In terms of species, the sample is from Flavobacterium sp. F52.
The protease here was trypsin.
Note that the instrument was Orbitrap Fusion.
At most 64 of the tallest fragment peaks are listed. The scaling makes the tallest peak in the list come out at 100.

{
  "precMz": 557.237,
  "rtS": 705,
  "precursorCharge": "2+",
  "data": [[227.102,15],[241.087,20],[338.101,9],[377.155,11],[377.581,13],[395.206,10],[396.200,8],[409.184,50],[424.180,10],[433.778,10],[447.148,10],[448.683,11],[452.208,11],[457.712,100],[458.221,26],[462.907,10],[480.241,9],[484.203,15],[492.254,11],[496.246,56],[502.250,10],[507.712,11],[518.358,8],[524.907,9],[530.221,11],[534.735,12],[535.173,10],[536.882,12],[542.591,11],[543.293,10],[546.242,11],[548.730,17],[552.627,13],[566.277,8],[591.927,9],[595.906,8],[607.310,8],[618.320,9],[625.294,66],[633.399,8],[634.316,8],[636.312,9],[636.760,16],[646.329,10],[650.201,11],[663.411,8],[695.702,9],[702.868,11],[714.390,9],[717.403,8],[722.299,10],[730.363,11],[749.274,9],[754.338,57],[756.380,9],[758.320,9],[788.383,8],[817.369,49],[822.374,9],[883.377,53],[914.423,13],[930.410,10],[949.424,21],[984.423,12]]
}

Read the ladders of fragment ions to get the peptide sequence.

Neutral precursor mass: 1112.459 Da, from m/z 557.237 at charge 2+.

The y ions, taken from the C-terminus, build up from water plus a proton (19.018):
y? 395.206: +376.188 = residues left unassigned
y? 496.246: +101.040 = T
y? 625.294: +129.048 = E
y? 754.338: +129.044 = E
y? 883.377: +129.039 = E
y? 984.423: +101.046 = T
From the final y ion to the whole peptide (MH+): 129.04 = E

From these steps alone: ETEEET[376.188 Da].

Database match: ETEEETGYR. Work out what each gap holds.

376.188: GYR, 376.186 by calculation
The peptide's calculated mass is 1112.462 Da.

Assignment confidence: very high, 99%
Annotation: 395.206 y3 | 496.246 y4 | 625.294 y5 | 754.338 y6 | 883.377 y7 | 984.423 y8 | 484.203 y8-NH3^2+ | 548.730 precursor-NH3^2+